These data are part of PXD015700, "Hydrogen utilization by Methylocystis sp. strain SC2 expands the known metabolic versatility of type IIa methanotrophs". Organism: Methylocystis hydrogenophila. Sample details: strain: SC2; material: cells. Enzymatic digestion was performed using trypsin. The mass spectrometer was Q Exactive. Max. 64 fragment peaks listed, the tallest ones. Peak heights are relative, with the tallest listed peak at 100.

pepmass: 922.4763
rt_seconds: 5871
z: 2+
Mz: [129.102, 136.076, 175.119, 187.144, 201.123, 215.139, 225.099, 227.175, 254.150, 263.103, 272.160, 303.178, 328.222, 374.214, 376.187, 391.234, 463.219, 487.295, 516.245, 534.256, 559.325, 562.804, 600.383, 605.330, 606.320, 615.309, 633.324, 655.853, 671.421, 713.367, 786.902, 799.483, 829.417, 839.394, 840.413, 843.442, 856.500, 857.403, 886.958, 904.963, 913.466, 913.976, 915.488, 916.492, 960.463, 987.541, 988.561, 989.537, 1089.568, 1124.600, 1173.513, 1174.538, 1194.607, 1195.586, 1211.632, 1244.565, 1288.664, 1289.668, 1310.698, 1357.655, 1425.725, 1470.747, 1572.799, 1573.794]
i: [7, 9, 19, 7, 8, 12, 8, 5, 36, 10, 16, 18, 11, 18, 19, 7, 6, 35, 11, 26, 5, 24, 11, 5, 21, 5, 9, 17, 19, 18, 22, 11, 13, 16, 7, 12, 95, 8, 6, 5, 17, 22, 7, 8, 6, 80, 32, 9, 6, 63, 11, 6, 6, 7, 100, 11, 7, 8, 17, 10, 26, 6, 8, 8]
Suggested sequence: ASLFDVSHMGQAILAGAR, 0.99
Modifications: none
Theoretical neutral mass: 1842.9411 Da
Error: -1.6 ppm
Matched intensity: 81%
Cleavages seen: 16 of 17
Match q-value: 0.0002
From protein: aminomethyltransferase (gcvT, A0A3G8M857)
Neutral mass: 1842.938 Da
Ions assigned: 1211.632 is y12, 856.500 is y9, 987.541 is y10, 1124.600 is y11, 254.150 is b3-H2O, 487.295 is y5, 534.256 is b5, 1425.725 is y14, 562.804 is y11 2+, 913.976 is precursor-H2O 2+ M+1, 786.902 is y15 2+, 606.320 is y12 2+, 671.421 is y7, 175.119 is y1, 376.187 is int. LFD, 303.178 is y3, 374.214 is y4, 713.367 is y14 2+, 913.466 is precursor-H2O 2+, 655.853 is y13 2+, 1310.698 is y13, 272.160 is b3, 843.442 is y16 2+, 516.245 is b5-H2O, 600.383 is y6, 1244.565 is b12, 799.483 is y8, 263.103 is int. FD, 1357.655 is b13, 633.324 is b6, 1573.794 is y15 M+1, 201.123 is int. SL, 225.099 is int. SH, 1572.799 is y15, 1470.747 is b14, 463.219 is int. SLFD, 1194.607 is y12-NH3, 886.958 is y17 2+, 605.330 is a6, 227.175 is int. IL, 615.309 is b6-H2O